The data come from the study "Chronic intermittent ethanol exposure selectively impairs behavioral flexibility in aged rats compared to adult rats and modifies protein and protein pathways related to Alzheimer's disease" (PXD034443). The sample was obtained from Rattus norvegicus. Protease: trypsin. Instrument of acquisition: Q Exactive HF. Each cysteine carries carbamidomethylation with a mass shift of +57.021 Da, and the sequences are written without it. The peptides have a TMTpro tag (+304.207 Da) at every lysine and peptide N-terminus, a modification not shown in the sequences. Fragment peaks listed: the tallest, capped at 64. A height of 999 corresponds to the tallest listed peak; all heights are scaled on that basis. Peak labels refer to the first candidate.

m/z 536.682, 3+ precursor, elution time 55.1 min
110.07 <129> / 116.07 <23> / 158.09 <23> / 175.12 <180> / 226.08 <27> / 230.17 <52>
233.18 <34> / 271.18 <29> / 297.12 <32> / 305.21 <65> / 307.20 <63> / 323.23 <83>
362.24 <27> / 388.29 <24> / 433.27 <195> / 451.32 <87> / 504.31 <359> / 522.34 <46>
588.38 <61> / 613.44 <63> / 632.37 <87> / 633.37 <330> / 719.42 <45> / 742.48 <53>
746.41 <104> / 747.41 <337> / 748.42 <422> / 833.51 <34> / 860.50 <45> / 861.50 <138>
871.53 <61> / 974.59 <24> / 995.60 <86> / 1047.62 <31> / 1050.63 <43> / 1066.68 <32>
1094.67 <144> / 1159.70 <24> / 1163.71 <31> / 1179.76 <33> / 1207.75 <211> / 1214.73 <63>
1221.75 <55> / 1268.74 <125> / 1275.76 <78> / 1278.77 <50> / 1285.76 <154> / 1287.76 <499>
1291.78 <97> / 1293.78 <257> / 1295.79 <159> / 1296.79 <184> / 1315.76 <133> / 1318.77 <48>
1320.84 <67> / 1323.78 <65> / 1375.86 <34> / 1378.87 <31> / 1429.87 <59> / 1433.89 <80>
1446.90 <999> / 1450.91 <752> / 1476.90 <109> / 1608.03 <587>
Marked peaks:
175.12 y1 +R
613.44 y5
742.48 y6 +E
871.53 y7 +E
995.60 b3 +KEE
1094.67 b4 +V
1207.75 b5 +L
1320.84 b6 +I
158.09 y1-NH3
271.18 y2-NH3
1066.68 a4
1179.76 a5
1608.03 prec
305.21 tag ion
What it could be:
* KEEVLILR (90%)
Modified residues: only the fixed ones
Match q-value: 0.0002
Neutral mass: 1607.024 Da
Order not fixed by the main ion series: none